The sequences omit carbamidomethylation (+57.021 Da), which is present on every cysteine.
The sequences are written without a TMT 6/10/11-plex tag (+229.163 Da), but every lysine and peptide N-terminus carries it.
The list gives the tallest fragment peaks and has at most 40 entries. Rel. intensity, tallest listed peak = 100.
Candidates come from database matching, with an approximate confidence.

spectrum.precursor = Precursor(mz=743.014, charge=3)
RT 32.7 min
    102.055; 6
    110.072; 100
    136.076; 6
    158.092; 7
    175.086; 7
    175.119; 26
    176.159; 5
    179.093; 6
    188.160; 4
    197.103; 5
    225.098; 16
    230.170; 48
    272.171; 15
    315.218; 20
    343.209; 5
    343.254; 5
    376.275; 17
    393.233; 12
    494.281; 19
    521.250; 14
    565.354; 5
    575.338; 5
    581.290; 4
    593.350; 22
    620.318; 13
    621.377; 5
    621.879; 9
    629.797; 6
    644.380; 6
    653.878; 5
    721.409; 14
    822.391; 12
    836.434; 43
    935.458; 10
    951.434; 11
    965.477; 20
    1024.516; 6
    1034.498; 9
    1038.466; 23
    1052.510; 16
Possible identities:
1) YTVQDESHSEW[Oxidation]VSCVR (good)
Modified residues: oxidation on W11
Chemical formula: C92[13C]4H144N25[15N]O33S
Matched intensity: 79%
Cleavages seen: 13 of 15
Source protein: Small ribosomal subunit protein RACK1 (Rack1, P68040)
Residues whose order the peaks leave open: S13-V15
Ion assignments:
102.055	imm. E
110.072	imm. H
136.076	imm. Y
158.092	y1-NH3+
175.119	y1+
197.103	int SH-CO
225.098	int SH
230.170	intact tag
393.233	b1+
494.281	b2+
521.250	y4+
565.354	a3+
575.338	b3-H2O+
593.350	b3+
620.318	y5+
629.797	b9-H2O++
721.409	b4+
822.391	y6+
836.434	b5+
951.434	y7+
965.477	b6+
1024.516	a7+
1034.498	b7-H2O+
1038.466	y8+
1052.510	b7+

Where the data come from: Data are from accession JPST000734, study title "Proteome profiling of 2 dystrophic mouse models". The sample is from Mus musculus. Experimental condition: strain: C57BL/6 background; material: tibialis anterior muscle; health: mixed: healthy and Duchenne muscular dystrophy models; multiplexed genotypes: wild type, mdx, mdx52 (3 mice each); fraction: IEF fraction 56. The proteins had been digested by trypsin. MS instrument: Q Exactive | fragmentation: HCD.